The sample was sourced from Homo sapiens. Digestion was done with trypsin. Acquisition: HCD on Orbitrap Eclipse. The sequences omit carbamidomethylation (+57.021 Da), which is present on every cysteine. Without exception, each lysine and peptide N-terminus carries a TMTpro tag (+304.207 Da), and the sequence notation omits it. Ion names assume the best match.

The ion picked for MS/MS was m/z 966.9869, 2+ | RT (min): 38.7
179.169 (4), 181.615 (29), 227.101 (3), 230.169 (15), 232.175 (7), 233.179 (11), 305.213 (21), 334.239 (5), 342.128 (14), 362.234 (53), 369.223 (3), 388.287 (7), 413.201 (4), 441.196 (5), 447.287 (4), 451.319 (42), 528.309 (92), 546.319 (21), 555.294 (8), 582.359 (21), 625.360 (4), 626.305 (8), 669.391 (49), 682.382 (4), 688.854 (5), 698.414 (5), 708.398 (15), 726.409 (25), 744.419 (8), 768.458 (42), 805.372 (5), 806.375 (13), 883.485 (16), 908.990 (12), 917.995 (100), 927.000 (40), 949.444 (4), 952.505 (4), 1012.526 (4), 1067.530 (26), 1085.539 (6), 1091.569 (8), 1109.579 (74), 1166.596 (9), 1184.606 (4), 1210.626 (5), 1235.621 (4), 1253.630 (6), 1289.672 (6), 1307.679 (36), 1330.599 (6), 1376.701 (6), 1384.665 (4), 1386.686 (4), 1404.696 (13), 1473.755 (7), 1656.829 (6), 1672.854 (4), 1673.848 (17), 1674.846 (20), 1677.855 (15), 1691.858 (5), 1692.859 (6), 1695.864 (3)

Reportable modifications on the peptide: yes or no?
Yes. Modification list: phosphorylation on S3.

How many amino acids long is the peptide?
Peptide length = 12 residues.

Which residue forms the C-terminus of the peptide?
Lysine, K.

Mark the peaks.
451.319 [y1 +K], 582.359 [y2 +M], 669.391 [y3 +S], 768.458 [y4 +V], 883.485 [y5 +D], 1012.526 [y6 +E], 1109.579 [y7 +P], 555.294 [y7++], 1210.626 [y8 +T], 1307.679 [y9 +P], 362.234 [b1 +G], 1091.569 [y7-H2O], 1289.672 [y9-H2O], 1376.701 [y10-H3PO4], 688.854 [y10-H3PO4++], 1473.755 [y11-H3PO4], 528.309 [b3-H3PO4], 625.360 [b4-H3PO4], 726.409 [b5-H3PO4], 806.375 [b5-H2O], 952.505 [b7-H3PO4], 1067.530 [b8-H3PO4], 1166.596 [b9-H3PO4], 1253.630 [b10-H3PO4], 1384.665 [b11-H3PO4], 334.239 [a1], 917.995 [prec-H3PO4++], 227.101 [int. PE], 342.128 [int. PED], 441.196 [int. PEDV], 305.213 [cleaved tag]

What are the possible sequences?
GPS(ph)PTPEDVSMK (confident)

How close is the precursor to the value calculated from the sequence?
Theoretical m/z 966.9853; mass error +1.6 ppm.

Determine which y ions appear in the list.
y1, y2, y3, y4, y5, y6, y7, y8 and y9.

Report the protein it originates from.
G2/mitotic-specific cyclin-B2 (CCNB2, O95067), residues 90 to 101.